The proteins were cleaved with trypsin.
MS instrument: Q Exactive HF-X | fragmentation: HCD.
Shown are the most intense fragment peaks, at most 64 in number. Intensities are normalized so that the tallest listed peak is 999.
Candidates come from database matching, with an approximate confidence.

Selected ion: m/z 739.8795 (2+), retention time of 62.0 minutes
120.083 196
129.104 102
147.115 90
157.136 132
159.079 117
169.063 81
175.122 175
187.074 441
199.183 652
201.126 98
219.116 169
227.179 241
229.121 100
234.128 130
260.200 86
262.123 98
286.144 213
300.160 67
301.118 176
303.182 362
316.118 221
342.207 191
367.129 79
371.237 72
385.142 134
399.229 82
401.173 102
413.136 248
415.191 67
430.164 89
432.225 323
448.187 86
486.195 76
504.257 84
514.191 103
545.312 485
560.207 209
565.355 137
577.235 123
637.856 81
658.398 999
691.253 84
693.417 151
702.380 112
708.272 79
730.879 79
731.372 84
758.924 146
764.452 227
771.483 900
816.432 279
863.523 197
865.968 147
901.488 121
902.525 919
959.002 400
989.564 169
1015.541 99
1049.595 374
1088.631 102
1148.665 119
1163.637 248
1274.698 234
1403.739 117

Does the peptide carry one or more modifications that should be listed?
Yes. Modification(s): deamidation on Q1.

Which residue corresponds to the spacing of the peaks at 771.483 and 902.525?
The gap amounts to 131.042; the matching residue is methionine (M) at residue mass 131.040.

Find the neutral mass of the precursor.
1477.744 Da, calculated as (m/z − 1.00728) × 2.

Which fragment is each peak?
y1 (175.122), y2 (303.182), y3 (432.225), y4 (545.312), y5 (658.398), y6 (771.483), y7 (902.525), y8 (1049.595), y9 (1163.637), b2 (187.074), b3 (316.118), b4 (430.164), b5 (577.235), b6 (708.272), b2-18 (169.063), b4-17 (413.136), b5-17 (560.207), b6-17 (691.253), a2 (159.079), p-18^2 (730.879), p-17^2 (731.372), internal-IL-28 (199.183), internal-IL (227.179), internal-NF-28 (234.128), internal-NF (262.123), internal-GEN (301.118), internal-GENF (448.187), F immonium (120.083)

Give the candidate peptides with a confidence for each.
Q[+0.9840]GENFMILLEQR 85%

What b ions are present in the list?
b2, b3, b4, b5 and b6.